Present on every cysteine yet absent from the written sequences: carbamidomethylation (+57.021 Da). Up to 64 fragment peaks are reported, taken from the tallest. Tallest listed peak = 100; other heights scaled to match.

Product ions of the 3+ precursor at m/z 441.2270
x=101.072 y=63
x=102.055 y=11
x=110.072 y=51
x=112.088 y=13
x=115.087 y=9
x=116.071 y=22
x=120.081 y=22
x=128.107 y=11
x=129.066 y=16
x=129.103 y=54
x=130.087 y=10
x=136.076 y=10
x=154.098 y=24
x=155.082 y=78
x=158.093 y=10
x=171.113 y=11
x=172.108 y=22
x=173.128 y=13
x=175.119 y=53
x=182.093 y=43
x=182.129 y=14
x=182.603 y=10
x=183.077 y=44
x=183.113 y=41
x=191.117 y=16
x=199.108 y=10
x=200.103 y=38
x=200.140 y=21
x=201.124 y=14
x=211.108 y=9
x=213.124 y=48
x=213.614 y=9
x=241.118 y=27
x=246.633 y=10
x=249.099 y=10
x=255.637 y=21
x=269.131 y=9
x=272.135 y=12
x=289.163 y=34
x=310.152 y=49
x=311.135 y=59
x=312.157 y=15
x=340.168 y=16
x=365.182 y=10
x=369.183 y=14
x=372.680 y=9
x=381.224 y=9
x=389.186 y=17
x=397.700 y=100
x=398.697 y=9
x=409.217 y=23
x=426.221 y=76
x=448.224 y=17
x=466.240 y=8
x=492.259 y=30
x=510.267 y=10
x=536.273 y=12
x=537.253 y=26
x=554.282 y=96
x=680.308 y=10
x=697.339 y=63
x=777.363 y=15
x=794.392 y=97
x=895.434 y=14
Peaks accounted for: a1+ 101.072, immonium H 110.072, immonium R-NH3 112.088, y1-NH3+ 158.093, internal TP-CO 171.113, a2+ 172.108, internal VT-CO 173.128, y1+ 175.119, b2-H2O+ 182.093, b2-NH3+ 183.077, internal VT-H2O 183.113, internal TP 199.108, b2+ 200.103, internal VT 201.124, internal PE[Methyl]-CO 213.124, y3++ 213.614, internal PE[Methyl] 241.118, y4-NH3++ 269.131, y2-NH3+ 272.135, y2+ 289.163, b3-H2O+ 310.152, b3-NH3+ 311.135, y5-H2O++ 340.168, y6-NH3++ 389.186, y6++ 397.700, b4-H2O+ 409.217, y3+ 426.221, y7++ 448.224, b5-H2O+ 510.267, y4-H2O+ 536.273, y4-NH3+ 537.253, y4+ 554.282, y5-NH3+ 680.308, y5+ 697.339, y6-NH3+ 777.363, y6+ 794.392, y7+ 895.434
Peptide matches: {"QAQVTPE[Methyl]QHNR": "90%"}
Formula: C54H88N20O19 | Calculated mass: 1320.6535 Da | Precursor mass error: +4.3 ppm | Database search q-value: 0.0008 | Source protein: 5-methyltetrahydropteroyltriglutamate--homocysteine S-methyltransferase (met-8, Q1K5P6) | Location: 406-416 | Order not fixed by the main ion series: Q1-A2, Q3-V4

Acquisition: The sample analysed here came from Neurospora crassa. Proteins were cut into peptides with trypsin. Measured on Q Exactive.